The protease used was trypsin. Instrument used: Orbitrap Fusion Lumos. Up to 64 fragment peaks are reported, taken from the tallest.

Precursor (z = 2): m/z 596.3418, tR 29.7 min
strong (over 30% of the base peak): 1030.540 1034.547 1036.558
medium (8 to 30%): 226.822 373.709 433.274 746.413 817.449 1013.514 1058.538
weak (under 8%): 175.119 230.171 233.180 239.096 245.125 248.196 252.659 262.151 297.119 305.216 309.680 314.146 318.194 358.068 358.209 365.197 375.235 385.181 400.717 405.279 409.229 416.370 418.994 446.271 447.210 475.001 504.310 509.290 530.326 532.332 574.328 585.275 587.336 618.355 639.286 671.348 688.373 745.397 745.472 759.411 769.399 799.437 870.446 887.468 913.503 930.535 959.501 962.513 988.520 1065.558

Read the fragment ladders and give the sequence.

Precursor neutral mass is 1190.669 Da (m/z 596.3418, charge state 2+).

y series, read from the C-terminus, beginning at water plus a proton (19.018):
y1 175.119: +156.101 = R
y2 262.151: +87.032 = S
y3 375.235: +113.084 = L/I
y4 446.271: +71.036 = A
y5 574.328: +128.057 = Q
y6 688.373: +114.045 = N
y7 759.411: +71.038 = A
Beyond the last y ion, up to the whole peptide (MH+): 432.27 = Q with the terminal +304.21

b ions, from the N-terminus, starting at a proton (1.007):
b1 433.274: +432.267 = Q with the terminal +304.21
b2 504.310: +71.036 = A
b3 618.355: +114.045 = N
b4 746.413: +128.058 = Q
b5 817.449: +71.036 = A
b6 930.535: +113.086 = L/I
Interval from the last b ion to the full peptide (MH+ less H2O): 243.13 = perhaps R + S (order unknown)

Peptide match [+304.2071]-QANQALSR; calc. mass 1190.669 Da. The steps do not tell L from I, so the letters chosen there are not shown by the ladders.

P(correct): 99%
Annotated peaks:
175.119	y1+
245.125	y2-NH3+
262.151	y2+
305.216	tag ion
314.146	int ANQ
358.209	y3-NH3+
375.235	y3+
385.181	int ANQA
405.279	a1+
433.274	b1+
446.271	y4+
504.310	b2+
574.328	y5+
587.336	prec-H2O++
618.355	b3+
671.348	y6-NH3+
688.373	y6+
746.413	b4+
759.411	y7+
799.437	b5-H2O+
817.449	b5+
913.503	b6-NH3+
930.535	b6+